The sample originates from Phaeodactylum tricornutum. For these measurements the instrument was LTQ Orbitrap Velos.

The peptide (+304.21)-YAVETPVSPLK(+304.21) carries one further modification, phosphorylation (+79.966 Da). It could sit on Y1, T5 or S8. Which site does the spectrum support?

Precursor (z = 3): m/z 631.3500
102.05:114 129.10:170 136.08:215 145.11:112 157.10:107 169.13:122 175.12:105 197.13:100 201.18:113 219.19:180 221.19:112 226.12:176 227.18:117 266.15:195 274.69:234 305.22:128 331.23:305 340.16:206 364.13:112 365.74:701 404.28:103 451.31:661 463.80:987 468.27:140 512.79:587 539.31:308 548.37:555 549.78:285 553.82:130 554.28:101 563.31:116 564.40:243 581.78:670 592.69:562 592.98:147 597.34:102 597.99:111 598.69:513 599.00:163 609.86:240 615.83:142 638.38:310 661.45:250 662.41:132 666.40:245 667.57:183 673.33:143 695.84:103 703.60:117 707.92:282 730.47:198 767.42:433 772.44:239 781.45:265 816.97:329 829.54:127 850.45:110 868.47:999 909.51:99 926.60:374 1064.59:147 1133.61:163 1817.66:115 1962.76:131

Ion(s) y6^2 at 512.79, b5 at 868.47 and b7 at 1064.59: match for S8, no match for T5. For y6^2 at 512.79, b4 at 767.42 and b5 at 868.47, S8 gives a match and placement on Y1 gives none. S8 is the modified position, so the peptide reads (+304.21)-YAVETPVS(+79.97)PLK(+304.21).

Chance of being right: 0.99
Peak labels:
- 102.05: E immonium
- 136.08: Y immonium
- 169.13: internal PV-CO
- 197.13: internal PV
- 305.22: intact tag
- 331.23: y3^2
- 364.13: internal PVS(+79.97)
- 365.74: y4-H3PO4^2
- 451.31: y1
- 463.80: y6-H3PO4^2
- 468.27: b1
- 512.79: y6^2
- 539.31: b2
- 563.31: y7^2
- 564.40: y2
- 598.69: precursor-H3PO4^3
- 638.38: b3
- 661.45: y3
- 730.47: y4-H3PO4
- 767.42: b4
- 829.54: y5-H3PO4
- 850.45: b5-H2O
- 868.47: b5
- 909.51: y5-H2O
- 926.60: y6-H3PO4
- 1064.59: b7
- 1133.61: b8-H3PO4